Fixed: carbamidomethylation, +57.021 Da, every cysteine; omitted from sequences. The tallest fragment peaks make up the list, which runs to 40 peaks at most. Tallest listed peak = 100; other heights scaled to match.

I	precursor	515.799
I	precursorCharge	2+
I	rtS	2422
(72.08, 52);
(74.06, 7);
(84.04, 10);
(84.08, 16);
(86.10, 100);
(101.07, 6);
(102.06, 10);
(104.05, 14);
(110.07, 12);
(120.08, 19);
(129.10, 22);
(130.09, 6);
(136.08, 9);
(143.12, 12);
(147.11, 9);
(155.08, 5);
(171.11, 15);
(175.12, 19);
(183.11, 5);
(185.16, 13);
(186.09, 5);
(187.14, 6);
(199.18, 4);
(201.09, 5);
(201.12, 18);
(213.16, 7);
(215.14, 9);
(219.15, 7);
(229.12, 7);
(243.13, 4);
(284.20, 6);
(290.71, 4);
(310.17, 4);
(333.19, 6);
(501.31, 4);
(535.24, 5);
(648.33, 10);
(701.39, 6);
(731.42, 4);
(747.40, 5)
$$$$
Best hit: AVLVLSDGTR
Confidence: firm
Monoisotopic mass: 1029.5819 Da
Organism: Phaeocystis antarctica
Measured neutral mass: 1029.583 Da
Order not fixed by the main ion series: A1-V2, S6-D7, G8-T9
Peak labels:
175.12 → y_1
333.19 → y_3
535.24 → y_5
648.33 → y_6
747.40 → y_7
171.11 → b_2
284.20 → b_3
143.12 → a_2
183.11 → int. LS-H2O
185.16 → int. VL-CO
201.12 → int. LS
213.16 → int. VL
72.08 → V immonium
74.06 → T immonium
86.10 → L/I immonium

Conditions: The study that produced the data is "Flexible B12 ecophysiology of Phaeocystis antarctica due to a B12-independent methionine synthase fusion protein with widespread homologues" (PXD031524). Sample organism: Phaeocystis antarctica. Tryptic digests of culture proteins; trap and C18 reverse-phase nano-LC (140 min gradient) on a Q Exactive Orbitrap, data-dependent top-10 MS2, label-free. Digestion was done with trypsin. The peptides were measured on Q Exactive.